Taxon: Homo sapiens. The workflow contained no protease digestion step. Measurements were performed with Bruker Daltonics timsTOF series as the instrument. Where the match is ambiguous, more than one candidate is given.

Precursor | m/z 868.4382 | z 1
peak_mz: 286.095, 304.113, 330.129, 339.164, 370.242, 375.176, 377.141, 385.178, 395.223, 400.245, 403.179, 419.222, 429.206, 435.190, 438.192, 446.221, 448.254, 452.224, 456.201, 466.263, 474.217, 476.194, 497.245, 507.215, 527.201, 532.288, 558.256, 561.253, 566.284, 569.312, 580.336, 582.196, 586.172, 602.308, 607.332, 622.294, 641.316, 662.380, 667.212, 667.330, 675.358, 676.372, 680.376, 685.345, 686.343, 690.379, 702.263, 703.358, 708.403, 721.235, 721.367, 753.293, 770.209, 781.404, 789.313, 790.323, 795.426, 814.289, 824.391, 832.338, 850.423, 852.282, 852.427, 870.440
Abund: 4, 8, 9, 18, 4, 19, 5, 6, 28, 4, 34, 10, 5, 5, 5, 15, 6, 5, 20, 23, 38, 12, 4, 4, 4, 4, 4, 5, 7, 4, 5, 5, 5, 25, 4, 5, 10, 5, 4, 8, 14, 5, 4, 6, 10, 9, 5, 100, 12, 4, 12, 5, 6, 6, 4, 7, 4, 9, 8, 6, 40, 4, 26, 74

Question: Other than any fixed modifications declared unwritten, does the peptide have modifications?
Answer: Nope.

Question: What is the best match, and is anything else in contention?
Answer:
  STDVAKTF (90%)
  SSDIAKTF (5%)

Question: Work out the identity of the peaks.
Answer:
395.22 → y3
466.26 → y4
781.40 → y7
304.11 → b3
403.18 → b4
474.22 → b5
602.31 → b6
703.36 → b7
448.25 → y4-H2O
456.20 → b5-H2O
685.35 → b7-H2O
446.22 → a5
675.36 → a7
850.42 → precursor-H2O
676.37 → a7 iso1

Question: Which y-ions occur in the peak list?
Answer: y3, y4 and y7.

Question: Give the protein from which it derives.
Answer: Plastin-2 (LCP1, P13796), residues 83 to 90.

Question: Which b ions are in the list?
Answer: b3, b4, b5, b6 and b7.